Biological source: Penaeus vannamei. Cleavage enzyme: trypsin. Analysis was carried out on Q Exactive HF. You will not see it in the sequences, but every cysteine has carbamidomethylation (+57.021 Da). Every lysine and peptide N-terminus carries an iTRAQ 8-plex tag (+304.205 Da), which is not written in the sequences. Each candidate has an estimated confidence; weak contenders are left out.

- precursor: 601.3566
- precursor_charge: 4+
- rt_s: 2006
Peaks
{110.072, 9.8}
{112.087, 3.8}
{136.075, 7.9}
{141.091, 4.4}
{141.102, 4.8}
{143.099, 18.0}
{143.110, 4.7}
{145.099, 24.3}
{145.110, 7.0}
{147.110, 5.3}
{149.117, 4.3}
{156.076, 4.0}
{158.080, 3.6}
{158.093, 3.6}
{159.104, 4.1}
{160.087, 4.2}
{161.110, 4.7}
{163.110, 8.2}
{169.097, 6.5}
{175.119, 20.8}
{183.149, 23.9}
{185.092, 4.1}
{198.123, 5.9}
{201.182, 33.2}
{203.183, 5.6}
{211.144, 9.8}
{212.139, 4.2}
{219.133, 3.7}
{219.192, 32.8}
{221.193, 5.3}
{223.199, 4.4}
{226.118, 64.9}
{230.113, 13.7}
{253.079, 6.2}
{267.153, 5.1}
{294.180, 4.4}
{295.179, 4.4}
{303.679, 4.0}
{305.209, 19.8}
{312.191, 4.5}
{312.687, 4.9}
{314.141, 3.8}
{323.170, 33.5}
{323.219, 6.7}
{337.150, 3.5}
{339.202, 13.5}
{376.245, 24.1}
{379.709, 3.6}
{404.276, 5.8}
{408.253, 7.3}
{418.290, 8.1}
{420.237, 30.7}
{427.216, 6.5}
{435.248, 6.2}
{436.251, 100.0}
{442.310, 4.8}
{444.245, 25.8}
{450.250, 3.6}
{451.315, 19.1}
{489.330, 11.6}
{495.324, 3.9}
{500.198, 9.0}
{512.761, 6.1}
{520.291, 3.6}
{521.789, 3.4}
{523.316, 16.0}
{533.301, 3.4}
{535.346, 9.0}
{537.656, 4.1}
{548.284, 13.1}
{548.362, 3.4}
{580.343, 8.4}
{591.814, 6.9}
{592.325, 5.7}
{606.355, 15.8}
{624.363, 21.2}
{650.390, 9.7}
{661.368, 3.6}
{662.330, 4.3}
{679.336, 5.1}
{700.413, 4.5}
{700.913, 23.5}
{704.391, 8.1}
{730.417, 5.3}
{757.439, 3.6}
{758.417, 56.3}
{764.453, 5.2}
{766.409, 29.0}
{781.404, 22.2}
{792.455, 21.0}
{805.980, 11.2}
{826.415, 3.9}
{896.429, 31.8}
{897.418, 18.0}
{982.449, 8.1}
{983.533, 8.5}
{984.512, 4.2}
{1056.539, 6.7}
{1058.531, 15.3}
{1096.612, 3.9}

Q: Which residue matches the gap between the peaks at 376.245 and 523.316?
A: The interval measures 147.071 and matches phenylalanine (F), residue mass 147.068.

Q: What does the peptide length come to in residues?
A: 14 residues long.

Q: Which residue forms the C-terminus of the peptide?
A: Residue: lysine (K).

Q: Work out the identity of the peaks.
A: [(305.209, "cleaved tag"), (376.245, "b1"), (442.310, "y2(2+)"), (451.315, "y1"), (495.324, "a2"), (523.316, "b2"), (535.346, "y4(2+)"), (537.656, "y9(3+)"), (606.355, "b3-H2O"), (624.363, "b3"), (650.390, "y6(2+)"), (700.913, "y7(2+)"), (764.453, "a5"), (792.455, "b5"), (805.980, "y9(2+)")]

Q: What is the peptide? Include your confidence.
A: AFTPAPITTEADKK [almost certain, 99%]

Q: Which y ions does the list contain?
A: y1, y2, y4, y6, y7 and y9.

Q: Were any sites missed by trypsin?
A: 1, C-terminal to K13.

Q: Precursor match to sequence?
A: theoretical_mz=601.3569; error=-0.5 ppm.

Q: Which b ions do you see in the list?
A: b1, b2, b3 and b5.